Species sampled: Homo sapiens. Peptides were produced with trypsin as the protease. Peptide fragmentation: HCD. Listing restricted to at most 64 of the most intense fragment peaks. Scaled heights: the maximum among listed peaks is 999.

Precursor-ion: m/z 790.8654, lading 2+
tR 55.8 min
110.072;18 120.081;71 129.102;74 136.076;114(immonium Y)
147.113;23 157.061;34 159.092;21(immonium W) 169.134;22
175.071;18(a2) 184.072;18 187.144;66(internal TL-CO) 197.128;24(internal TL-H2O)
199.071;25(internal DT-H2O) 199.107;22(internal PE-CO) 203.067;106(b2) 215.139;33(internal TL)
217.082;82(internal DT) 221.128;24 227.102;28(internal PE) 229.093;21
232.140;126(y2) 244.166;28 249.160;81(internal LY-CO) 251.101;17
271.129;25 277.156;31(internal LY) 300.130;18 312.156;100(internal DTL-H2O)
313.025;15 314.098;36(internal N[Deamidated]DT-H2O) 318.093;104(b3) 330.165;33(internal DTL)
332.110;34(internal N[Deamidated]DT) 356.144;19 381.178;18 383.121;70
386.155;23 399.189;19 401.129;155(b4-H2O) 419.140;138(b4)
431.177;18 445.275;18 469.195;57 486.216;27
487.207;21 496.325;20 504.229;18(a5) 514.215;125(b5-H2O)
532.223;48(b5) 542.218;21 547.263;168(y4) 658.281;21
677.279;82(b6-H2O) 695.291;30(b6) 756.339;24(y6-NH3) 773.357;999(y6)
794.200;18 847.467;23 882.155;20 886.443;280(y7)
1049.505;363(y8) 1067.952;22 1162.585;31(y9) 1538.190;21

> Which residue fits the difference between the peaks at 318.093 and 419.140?
Difference 101.047, in line with threonine (T) (residue mass 101.048).

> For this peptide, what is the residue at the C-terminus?
R (arginine).

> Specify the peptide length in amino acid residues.
A total of 13 residues.

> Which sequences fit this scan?
SN[Deamidated]DTLYIPEWEGR
Assignment confidence: secure, 99%

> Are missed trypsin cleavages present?
No.